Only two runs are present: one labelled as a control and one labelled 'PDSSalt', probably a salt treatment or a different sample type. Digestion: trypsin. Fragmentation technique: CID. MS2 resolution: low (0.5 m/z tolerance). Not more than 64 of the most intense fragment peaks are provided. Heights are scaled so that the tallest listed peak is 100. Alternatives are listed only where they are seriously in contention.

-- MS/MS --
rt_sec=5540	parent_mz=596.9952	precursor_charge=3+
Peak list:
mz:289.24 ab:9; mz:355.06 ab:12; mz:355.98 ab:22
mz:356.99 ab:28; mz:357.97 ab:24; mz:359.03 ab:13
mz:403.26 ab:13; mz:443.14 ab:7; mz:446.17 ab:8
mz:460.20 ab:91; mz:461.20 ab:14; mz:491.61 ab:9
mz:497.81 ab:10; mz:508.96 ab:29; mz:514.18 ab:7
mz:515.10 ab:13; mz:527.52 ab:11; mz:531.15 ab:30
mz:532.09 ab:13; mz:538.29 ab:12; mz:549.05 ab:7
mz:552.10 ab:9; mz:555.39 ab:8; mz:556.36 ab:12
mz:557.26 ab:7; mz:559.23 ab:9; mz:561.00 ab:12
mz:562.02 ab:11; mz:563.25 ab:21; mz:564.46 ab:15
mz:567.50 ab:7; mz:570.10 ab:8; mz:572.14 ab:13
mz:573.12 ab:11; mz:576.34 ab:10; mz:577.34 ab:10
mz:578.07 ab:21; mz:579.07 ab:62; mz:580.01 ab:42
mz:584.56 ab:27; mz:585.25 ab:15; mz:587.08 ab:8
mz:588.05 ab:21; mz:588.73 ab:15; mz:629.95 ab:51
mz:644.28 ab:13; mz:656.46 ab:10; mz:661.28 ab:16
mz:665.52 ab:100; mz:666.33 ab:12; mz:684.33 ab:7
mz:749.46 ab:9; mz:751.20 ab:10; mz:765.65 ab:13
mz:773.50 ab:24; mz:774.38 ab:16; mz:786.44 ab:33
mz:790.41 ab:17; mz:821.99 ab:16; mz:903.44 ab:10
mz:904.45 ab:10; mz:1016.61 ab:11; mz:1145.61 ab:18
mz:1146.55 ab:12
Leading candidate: LEYLAAELLELAGNAAK (prob. 0.50) / LEYLAAEILELAGNAAK (prob. 0.50)
The I/L forms fit the peaks equally well.
Identified fragments (top candidate): b12^2+ at 665.52; y5 at 460.20; b11^2+ at 629.95; b15^2+ at 786.44; y6 at 531.15; b9^2+ at 508.96; b10 at 1145.61; b7 at 790.41; b16^2+ at 821.99; b6 at 661.28; y5 M+1 at 461.20; y4 at 403.26; y6 M+1 at 532.09; y7 at 644.28; b10 M+1 at 1146.55; b9 at 1016.61; b12-18^2+ at 656.46; b8 at 903.44; y3 at 289.24; y6-17 at 514.18